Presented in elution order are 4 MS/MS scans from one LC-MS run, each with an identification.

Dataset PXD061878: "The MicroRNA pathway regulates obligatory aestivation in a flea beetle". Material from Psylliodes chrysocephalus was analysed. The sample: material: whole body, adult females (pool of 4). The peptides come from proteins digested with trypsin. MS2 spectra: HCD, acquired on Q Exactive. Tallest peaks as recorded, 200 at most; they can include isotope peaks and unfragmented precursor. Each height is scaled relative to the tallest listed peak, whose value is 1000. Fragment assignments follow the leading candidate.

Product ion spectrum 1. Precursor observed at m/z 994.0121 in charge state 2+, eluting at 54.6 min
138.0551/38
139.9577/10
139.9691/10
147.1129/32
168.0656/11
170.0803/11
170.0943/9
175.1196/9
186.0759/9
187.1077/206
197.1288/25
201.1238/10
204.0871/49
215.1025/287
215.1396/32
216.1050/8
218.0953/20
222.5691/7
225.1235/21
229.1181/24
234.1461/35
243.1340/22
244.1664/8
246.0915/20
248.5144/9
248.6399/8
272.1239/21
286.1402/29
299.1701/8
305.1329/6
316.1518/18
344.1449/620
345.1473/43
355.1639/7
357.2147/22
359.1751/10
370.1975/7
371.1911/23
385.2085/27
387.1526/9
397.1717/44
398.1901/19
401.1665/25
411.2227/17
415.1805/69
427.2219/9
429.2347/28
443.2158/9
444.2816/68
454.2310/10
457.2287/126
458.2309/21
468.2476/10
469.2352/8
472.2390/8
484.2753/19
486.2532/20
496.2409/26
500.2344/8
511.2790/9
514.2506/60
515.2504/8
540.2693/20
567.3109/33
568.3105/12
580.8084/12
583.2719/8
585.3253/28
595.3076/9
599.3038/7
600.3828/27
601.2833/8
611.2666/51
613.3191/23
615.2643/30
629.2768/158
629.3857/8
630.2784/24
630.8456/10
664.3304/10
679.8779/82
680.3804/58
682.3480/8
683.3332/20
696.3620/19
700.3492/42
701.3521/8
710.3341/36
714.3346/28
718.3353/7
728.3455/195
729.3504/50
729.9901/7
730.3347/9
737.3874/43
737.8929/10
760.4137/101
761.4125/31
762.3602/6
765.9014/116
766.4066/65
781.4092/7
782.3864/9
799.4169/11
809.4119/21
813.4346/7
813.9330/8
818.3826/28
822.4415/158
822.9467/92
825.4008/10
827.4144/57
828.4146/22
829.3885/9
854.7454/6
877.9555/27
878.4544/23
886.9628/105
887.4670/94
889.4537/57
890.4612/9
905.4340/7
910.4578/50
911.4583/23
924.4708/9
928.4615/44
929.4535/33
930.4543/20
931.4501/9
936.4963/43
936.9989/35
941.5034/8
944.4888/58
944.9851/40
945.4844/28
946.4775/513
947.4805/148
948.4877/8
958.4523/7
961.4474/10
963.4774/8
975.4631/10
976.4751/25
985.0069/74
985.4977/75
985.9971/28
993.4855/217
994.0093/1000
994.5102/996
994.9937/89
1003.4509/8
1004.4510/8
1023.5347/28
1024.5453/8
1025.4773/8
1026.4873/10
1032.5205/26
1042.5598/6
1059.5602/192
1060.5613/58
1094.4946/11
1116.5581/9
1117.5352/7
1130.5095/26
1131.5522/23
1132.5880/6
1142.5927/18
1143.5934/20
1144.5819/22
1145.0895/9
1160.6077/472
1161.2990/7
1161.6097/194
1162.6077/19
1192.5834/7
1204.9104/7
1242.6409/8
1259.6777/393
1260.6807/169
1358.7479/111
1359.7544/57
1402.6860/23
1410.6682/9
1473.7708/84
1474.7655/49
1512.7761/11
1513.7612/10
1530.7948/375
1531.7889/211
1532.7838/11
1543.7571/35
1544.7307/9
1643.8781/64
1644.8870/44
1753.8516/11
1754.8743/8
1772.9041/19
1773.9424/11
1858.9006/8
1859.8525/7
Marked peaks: 147.1129 = y1; 234.1461 = y2; 444.2816 = y4; 600.3828 = y5; 760.4137 = y6; 889.4537 = y7; 946.4775 = y8; 1059.5602 = y9; 1160.6077 = y10; 580.8084 = y10^2; 1259.6777 = y11; 1358.7479 = y12; 679.8779 = y12^2; 1473.7708 = y13; 737.3874 = y13^2; 1530.7948 = y14; 765.9014 = y14^2; 1643.8781 = y15; 822.4415 = y15^2; 886.9628 = y16^2; 936.4963 = y17^2; 215.1025 = b2; 344.1449 = b3; 457.2287 = b4; 514.2506 = b5; 629.2768 = b6; 728.3455 = b7; 827.4144 = b8; 928.4615 = b9; 929.4535 = y8-17; 1142.5927 = y10-18; 1242.6409 = y11-17; 1512.7761 = y14-18; 1513.7612 = y14-17; 813.4346 = y15-18^2; 877.9555 = y16-18^2; 496.2409 = b5-18; 611.2666 = b6-18; 710.3341 = b7-18; 910.4578 = b9-18; 1023.5347 = b10-18; 187.1077 = a2; 316.1518 = a3; 429.2347 = a4; 486.2532 = a5; 601.2833 = a6; 700.3492 = a7; 799.4169 = a8; 985.0069 = parent-18^2; 994.0093 = parent^2; 197.1288 = internal TI-18; 201.1238 = internal VT; 215.1396 = internal TI; 225.1235 = internal EI-18; 229.1181 = internal VE; 243.1340 = internal EI; 272.1239 = internal GDV; 286.1402 = internal IGD; 371.1911 = internal GDVV; 385.2085 = internal IGDV; 415.1805 = internal EIGD; 216.1050 = b2 iso1; 345.1473 = b3 iso1; 458.2309 = b4 iso1; 515.2504 = b5 iso1; 630.2784 = b6 iso1; 680.3804 = y12^2 iso1; 701.3521 = a7 iso1; 729.3504 = b7 iso1; 737.8929 = y13^2 iso1; 761.4125 = y6 iso1; 766.4066 = y14^2 iso1; 813.9330 = y15-18^2 iso1; 822.9467 = y15^2 iso1; 828.4146 = b8 iso1; 878.4544 = y16-18^2 iso1; 887.4670 = y16^2 iso1; 890.4612 = y7 iso1; 911.4583 = b9-18 iso1; 930.4543 = y8-17 iso1; 931.4501 = y8-17 iso2; 936.9989 = y17^2 iso1; 947.4805 = y8 iso1; 948.4877 = y8 iso2; 994.5102 = parent^2 iso1; 1024.5453 = b10-18 iso1; 1060.5613 = y9 iso1; 1143.5934 = y10-18 iso1; 1161.6097 = y10 iso1; 1162.6077 = y10 iso2; 1260.6807 = y11 iso1; 1359.7544 = y12 iso1; 1474.7655 = y13 iso1; 1531.7889 = y14 iso1; 1532.7838 = y14 iso2; 1644.8870 = y15 iso1
Peptide matches:
#1 DVEIGDVVTIGEC(cam)RPLSK	99%
Mass error: +0.2 ppm
Cleavages seen: 16 of 17
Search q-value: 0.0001
Residues the ladder does not order: P15-L16

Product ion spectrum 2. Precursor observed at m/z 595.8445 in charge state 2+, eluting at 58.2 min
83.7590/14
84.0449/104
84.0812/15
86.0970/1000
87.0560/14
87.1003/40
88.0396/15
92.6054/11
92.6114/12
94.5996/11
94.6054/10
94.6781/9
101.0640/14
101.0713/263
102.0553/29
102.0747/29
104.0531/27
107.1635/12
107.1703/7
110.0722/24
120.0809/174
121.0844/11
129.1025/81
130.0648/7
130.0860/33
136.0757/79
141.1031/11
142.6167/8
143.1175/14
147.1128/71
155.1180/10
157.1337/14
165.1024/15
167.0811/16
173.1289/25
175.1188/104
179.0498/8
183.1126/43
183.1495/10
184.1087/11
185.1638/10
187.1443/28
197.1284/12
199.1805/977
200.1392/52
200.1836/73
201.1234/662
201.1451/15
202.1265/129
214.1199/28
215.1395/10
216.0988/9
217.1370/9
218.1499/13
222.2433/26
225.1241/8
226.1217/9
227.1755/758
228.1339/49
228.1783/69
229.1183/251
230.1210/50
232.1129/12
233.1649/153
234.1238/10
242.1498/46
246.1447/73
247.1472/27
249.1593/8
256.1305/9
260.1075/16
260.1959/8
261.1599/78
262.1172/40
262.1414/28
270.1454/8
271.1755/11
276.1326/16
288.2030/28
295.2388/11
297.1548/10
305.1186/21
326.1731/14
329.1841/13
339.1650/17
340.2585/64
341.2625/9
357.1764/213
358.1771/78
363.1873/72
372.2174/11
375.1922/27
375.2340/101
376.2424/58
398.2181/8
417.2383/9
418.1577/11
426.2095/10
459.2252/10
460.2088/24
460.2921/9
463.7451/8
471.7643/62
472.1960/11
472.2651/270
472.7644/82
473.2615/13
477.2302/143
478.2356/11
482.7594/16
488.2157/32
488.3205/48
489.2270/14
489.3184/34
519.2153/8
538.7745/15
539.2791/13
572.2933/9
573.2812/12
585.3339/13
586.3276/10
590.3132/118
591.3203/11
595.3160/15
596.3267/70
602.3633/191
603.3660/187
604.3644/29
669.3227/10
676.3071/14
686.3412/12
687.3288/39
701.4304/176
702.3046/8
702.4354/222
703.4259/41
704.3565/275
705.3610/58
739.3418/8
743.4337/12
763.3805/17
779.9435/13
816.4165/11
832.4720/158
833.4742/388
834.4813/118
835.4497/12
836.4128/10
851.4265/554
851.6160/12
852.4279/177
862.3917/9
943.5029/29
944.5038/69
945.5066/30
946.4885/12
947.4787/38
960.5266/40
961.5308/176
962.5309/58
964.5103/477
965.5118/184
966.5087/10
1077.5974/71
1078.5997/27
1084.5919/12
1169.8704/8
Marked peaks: 147.1128 = y1; 262.1414 = y2; 363.1873 = y3; 477.2302 = y4; 590.3132 = y5; 704.3565 = y6; 851.4265 = y7; 964.5103 = y8; 482.7594 = y8^2; 1077.5974 = y9; 227.1755 = b2; 340.2585 = b3; 129.1025 = y1-18; 130.0860 = y1-17; 460.2088 = y4-17; 686.3412 = y6-18; 687.3288 = y6-17; 947.4787 = y8-17; 199.1805 = a2; 200.1392 = internal NL-28; 216.0988 = internal NT; 228.1339 = internal NL; 233.1649 = internal IF-28; 234.1238 = internal FN-28; 261.1599 = internal IF; 262.1172 = internal FN; 329.1841 = internal LNT; 84.0812 = imm(K-17); 86.0970 = imm(L/I); 87.0560 = imm(N); 88.0396 = imm(D); 120.0809 = imm(F); 87.1003 = imm(L/I) iso1; 121.0844 = imm(F) iso1; 200.1836 = a2 iso1; 201.1451 = internal NL-28 iso1; 228.1783 = b2 iso1; 341.2625 = b3 iso1; 478.2356 = y4 iso1; 591.3203 = y5 iso1; 705.3610 = y6 iso1; 852.4279 = y7 iso1; 965.5118 = y8 iso1; 966.5087 = y8 iso2; 1078.5997 = y9 iso1
Peptide matches:
#1 LLIFNLNTDK	99%
Mass error: +3.2 ppm
Cleavages seen: 9 of 9
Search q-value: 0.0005
Residues the ladder does not order: none
Probable co-eluting peptide: DLQMVNISLR, charge 2, m/z 594.83; its peaks: 175.1188 = y1; 229.1183 = b2; 288.2030 = y2; 357.1764 = b3; 375.2340 = y3; 488.2157 = b4; 488.3205 = y4; 602.3633 = y5; 701.4304 = y6; 832.4720 = y7; 960.5266 = y8

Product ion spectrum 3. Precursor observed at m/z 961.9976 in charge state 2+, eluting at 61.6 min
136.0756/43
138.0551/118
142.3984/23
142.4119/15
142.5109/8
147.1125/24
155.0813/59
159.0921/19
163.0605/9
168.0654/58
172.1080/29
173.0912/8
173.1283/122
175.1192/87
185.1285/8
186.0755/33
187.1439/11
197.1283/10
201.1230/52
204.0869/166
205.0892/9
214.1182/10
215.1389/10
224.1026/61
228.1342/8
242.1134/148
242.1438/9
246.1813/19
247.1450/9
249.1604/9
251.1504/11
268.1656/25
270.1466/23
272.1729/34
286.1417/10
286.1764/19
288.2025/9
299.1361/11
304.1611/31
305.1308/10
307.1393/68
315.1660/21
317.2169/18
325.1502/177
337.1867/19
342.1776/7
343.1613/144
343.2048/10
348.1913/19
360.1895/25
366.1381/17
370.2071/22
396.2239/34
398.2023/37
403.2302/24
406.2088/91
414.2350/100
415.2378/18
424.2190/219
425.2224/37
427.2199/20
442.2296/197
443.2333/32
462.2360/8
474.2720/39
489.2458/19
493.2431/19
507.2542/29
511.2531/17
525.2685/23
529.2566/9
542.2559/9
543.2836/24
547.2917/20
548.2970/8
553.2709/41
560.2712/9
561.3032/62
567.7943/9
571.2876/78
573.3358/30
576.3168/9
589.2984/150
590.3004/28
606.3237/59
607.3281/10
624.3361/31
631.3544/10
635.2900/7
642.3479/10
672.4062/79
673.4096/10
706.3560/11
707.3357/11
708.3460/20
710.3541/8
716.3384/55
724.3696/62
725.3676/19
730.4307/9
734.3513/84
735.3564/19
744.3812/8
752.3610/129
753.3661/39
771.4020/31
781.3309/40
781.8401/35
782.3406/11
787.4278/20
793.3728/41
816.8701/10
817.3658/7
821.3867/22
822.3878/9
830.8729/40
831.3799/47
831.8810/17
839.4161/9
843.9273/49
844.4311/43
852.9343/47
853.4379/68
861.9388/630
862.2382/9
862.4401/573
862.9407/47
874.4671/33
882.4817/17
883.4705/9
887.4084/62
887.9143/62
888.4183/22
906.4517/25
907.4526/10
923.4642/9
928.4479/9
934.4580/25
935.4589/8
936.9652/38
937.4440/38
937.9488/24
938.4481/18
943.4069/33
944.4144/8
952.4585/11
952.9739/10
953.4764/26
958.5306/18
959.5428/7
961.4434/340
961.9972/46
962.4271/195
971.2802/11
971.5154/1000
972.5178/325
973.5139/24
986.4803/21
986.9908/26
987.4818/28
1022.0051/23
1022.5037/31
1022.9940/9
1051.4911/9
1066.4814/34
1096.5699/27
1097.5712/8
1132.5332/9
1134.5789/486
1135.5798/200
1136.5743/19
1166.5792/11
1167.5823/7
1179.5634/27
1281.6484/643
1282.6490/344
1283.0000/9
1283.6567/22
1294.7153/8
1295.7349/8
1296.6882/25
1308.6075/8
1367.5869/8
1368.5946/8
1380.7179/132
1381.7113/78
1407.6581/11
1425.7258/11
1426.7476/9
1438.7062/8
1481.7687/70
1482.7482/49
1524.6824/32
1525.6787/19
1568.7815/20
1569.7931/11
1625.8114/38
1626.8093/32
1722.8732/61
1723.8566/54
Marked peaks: 175.1192 = y1; 304.1611 = y2; 403.2302 = y3; 474.2720 = y4; 573.3358 = y5; 672.4062 = y6; 787.4278 = y7; 874.4671 = y8; 971.5154 = y9; 1134.5789 = y10; 567.7943 = y10^2; 1281.6484 = y11; 1380.7179 = y12; 1481.7687 = y13; 1568.7815 = y14; 1625.8114 = y15; 1722.8732 = y16; 861.9388 = y16^2; 201.1230 = b2; 442.2296 = b5; 543.2836 = b6; 642.3479 = b7; 852.9343 = y16-18^2; 337.1867 = b4-18; 424.2190 = b5-18; 525.2685 = b6-18; 624.3361 = b7-18; 771.4020 = b8-18; 934.4580 = b9-18; 173.1283 = a2; 414.2350 = a5; 953.4764 = parent-17^2; 961.9972 = parent^2; 155.0813 = internal PG; 224.1026 = internal PGS-18; 242.1134 = internal PGS; 247.1450 = internal VF; 268.1656 = internal IPG; 343.1613 = internal PGST; 348.1913 = internal TVF; 511.2531 = internal TVFY; 589.2984 = internal PGSTVF; 136.0756 = imm(Y); 415.2378 = a5 iso1; 425.2224 = b5-18 iso1; 443.2333 = b5 iso1; 590.3004 = internal PGSTVF iso1; 673.4096 = y6 iso1; 853.4379 = y16-18^2 iso1; 862.4401 = y16^2 iso1; 862.9407 = y16^2 iso2; 935.4589 = b9-18 iso1; 972.5178 = y9 iso1; 973.5139 = y9 iso2; 1135.5798 = y10 iso1; 1136.5743 = y10 iso2; 1282.6490 = y11 iso1; 1283.6567 = y11 iso2; 1381.7113 = y12 iso1; 1569.7931 = y14 iso1; 1626.8093 = y15 iso1
Peptide matches:
#1 SIPGSTVFYPSDVVAVER	99%
Mass error: +1.1 ppm
Cleavages seen: 16 of 17
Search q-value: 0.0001
Residues the ladder does not order: S1-I2

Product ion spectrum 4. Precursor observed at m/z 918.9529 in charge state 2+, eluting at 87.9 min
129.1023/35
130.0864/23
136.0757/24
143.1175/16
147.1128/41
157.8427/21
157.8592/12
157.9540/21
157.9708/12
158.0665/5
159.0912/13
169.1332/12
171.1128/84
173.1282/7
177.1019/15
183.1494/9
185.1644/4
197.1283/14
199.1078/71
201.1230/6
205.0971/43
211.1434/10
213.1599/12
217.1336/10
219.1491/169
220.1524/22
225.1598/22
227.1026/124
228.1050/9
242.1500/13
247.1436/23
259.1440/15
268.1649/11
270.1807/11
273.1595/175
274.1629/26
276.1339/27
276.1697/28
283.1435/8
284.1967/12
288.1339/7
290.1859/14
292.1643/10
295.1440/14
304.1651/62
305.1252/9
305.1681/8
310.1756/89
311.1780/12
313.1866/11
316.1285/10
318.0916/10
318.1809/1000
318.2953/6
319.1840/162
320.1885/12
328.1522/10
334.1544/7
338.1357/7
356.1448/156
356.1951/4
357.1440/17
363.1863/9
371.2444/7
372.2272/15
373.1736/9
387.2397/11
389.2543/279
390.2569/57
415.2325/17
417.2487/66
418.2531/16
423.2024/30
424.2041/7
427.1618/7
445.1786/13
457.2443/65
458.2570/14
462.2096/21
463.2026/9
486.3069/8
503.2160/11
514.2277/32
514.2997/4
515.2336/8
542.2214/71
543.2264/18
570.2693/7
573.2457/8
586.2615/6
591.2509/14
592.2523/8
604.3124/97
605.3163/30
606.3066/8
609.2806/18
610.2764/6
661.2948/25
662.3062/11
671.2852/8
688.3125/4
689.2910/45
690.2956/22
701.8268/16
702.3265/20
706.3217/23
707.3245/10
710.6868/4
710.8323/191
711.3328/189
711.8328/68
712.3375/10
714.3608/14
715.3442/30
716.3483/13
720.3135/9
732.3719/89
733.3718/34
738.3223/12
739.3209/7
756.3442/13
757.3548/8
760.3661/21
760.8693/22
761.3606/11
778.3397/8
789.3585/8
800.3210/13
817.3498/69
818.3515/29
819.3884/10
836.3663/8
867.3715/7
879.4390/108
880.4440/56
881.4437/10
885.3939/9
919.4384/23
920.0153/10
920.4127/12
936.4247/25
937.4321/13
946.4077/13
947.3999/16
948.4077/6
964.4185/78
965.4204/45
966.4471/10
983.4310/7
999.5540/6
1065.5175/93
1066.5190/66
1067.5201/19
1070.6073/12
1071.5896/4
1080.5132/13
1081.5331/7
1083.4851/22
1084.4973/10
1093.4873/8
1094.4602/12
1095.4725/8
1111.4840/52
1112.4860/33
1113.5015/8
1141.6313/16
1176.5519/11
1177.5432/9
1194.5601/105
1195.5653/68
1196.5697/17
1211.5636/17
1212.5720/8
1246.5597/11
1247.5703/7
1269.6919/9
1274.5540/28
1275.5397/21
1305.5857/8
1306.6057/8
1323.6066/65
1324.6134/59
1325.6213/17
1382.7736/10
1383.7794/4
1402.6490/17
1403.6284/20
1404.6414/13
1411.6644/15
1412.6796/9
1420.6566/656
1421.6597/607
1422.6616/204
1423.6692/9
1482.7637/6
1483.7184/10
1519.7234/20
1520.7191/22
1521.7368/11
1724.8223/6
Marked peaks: 147.1128 = y1; 310.1756 = y2; 457.2443 = y3; 604.3124 = y4; 732.3719 = y5; 879.4390 = y6; 1065.5175 = y7; 1194.5601 = y8; 1323.6066 = y9; 662.3062 = y9^2; 1420.6566 = y10; 710.8323 = y10^2; 1519.7234 = y11; 760.3661 = y11^2; 171.1128 = b2; 318.1809 = b3; 417.2487 = b4; 514.2997 = b5; 129.1023 = y1-18; 130.0864 = y1-17; 292.1643 = y2-18; 715.3442 = y5-17; 1176.5519 = y8-18; 1305.5857 = y9-18; 1402.6490 = y10-18; 1403.6284 = y10-17; 701.8268 = y10-18^2; 143.1175 = a2; 290.1859 = a3; 389.2543 = a4; 486.3069 = a5; 169.1332 = internal VP-28; 177.1019 = internal GF-28; 197.1283 = internal VP; 199.1078 = internal PE-28; 205.0971 = internal GF; 219.1491 = internal FV-28; 227.1026 = internal PE; 247.1436 = internal FV; 276.1339 = internal FQ; 288.1339 = internal EW-28; 295.1440 = internal FF; 304.1651 = internal GFV; 316.1285 = internal EW; 334.1544 = internal WF; 338.1357 = internal PEE-18; 356.1448 = internal PEE; 423.2024 = internal FQF; 542.2214 = internal PEEW; 570.2693 = internal FQFF; 586.2615 = internal QFFY; 609.2806 = internal WFQF; 689.2910 = internal PEEWF; 817.3498 = internal PEEWFQ; 136.0757 = imm(Y); 159.0912 = imm(W); 220.1524 = internal FV-28 iso1; 228.1050 = internal PE iso1; 305.1681 = internal GFV iso1; 311.1780 = y2 iso1; 319.1840 = b3 iso1; 320.1885 = b3 iso2; 390.2569 = a4 iso1; 418.2531 = b4 iso1; 424.2041 = internal FQF iso1; 543.2264 = internal PEEW iso1; 605.3163 = y4 iso1; 690.2956 = internal PEEWF iso1; 702.3265 = y10-18^2 iso1; 711.3328 = y10^2 iso1; 711.8328 = y10^2 iso2; 712.3375 = y10^2 iso3; 716.3483 = y5-17 iso1; 733.3718 = y5 iso1; 760.8693 = y11^2 iso1; 818.3515 = internal PEEWFQ iso1; 880.4440 = y6 iso1; 881.4437 = y6 iso2; 1066.5190 = y7 iso1; 1067.5201 = y7 iso2; 1195.5653 = y8 iso1; 1196.5697 = y8 iso2; 1324.6134 = y9 iso1; 1325.6213 = y9 iso2; 1404.6414 = y10-17 iso1; 1421.6597 = y10 iso1; 1422.6616 = y10 iso2; 1423.6692 = y10 iso3; 1520.7191 = y11 iso1
Peptide matches:
#1 LGFVPEEWFQFFYK	99%
Mass error: -0.6 ppm
Cleavages seen: 12 of 13
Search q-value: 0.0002
Residues the ladder does not order: L1-G2